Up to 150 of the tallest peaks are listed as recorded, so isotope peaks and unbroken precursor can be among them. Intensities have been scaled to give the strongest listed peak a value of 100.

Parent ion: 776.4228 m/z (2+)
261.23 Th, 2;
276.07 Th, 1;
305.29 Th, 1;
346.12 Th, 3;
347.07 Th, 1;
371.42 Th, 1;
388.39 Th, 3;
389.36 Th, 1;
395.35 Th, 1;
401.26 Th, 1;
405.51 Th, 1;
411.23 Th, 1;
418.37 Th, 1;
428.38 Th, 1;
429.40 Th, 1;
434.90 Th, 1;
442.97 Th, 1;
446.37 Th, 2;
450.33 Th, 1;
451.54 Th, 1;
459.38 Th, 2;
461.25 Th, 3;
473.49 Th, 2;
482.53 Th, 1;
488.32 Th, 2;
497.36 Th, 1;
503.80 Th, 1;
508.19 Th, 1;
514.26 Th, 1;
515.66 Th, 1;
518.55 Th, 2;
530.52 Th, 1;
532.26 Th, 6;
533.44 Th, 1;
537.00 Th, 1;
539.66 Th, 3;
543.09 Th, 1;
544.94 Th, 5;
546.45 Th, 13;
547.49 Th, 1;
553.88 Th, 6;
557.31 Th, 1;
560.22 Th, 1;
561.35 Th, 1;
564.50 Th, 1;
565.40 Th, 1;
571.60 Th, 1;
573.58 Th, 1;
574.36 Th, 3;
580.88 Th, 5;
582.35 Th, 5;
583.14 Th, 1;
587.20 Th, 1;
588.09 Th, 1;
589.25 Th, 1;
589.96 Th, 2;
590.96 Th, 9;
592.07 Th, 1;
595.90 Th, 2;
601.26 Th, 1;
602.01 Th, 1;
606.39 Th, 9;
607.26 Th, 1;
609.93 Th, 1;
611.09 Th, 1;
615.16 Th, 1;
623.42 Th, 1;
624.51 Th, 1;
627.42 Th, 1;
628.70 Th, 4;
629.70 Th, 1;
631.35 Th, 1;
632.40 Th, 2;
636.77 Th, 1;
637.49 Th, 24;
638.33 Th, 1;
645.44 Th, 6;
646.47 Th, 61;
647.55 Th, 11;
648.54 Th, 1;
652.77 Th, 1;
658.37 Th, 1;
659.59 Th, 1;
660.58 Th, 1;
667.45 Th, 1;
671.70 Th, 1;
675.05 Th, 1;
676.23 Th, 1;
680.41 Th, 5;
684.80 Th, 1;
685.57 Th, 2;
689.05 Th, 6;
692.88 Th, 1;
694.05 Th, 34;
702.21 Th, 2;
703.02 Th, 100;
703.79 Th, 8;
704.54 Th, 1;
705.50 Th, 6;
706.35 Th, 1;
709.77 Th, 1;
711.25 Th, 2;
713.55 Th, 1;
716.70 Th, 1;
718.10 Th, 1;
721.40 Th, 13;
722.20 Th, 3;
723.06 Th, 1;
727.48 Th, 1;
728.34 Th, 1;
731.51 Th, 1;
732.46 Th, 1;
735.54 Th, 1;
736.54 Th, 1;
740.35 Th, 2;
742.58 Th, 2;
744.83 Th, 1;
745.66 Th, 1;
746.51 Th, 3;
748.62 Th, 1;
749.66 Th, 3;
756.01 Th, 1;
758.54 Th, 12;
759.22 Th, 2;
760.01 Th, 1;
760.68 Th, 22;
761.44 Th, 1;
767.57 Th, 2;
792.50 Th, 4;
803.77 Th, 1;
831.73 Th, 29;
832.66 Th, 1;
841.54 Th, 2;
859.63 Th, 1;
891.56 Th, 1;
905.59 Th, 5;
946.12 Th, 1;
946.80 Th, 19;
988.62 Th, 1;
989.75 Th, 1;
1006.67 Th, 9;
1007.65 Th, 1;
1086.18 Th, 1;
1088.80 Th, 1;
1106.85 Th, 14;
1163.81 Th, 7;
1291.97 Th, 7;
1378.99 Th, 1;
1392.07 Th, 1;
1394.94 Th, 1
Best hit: K(+304.21)ITIADC(+57.02)GQLE (prob. 0.98)
PTMs: a TMTpro tag on K1 and carbamidomethylation on C7
Error: +0.7 ppm
Intensity explained: 65%
Backbone bonds with an ion: 9 of 10
Source protein: Peptidyl-prolyl cis-trans isomerase A (PPIA, P62937)
Position in protein: 155-165
Species: Homo sapiens
Order not shown by the fragments: K1-I2
Ions assigned: 446.37: y4, 546.45: b2, 547.49: b2 isotope, 606.39: y5, 607.26: y5 isotope, 637.49: b9-H2O²⁺, 646.47: b9²⁺, 647.55: b3, 648.54: b3 isotope, 694.05: b10-H2O²⁺, 703.02: b10²⁺, 721.40: y6, 722.20: y6 isotope, 760.68: b4, 792.50: y7, 831.73: b5, 832.66: b5 isotope, 905.59: y8, 946.80: b6, 1006.67: y9, 1007.65: y9 isotope, 1106.85: b7, 1163.81: b8, 1291.97: b9

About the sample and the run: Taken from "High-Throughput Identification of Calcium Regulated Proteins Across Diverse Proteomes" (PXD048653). The sample is from Homo sapiens. HEK293T lysate mixed with EGTA, CaCl2, MgCl2 or both, heated 42-62 °C, soluble fraction collected; reduced, alkylated, SP3 cleanup, LysC/trypsin digestion, TMTpro labelling, fractionation; Orbitrap Eclipse LC-MS/MS. Experimental condition: strain: HEK293T; material: cell lysate, soluble fraction after heating; treatment: thermal gradient 42-62 °C (PISA). Protein digestion was performed with trypsin. Mass spectrometer Orbitrap Eclipse, fragmentation CID. Fragment tolerance: 0.5 m/z.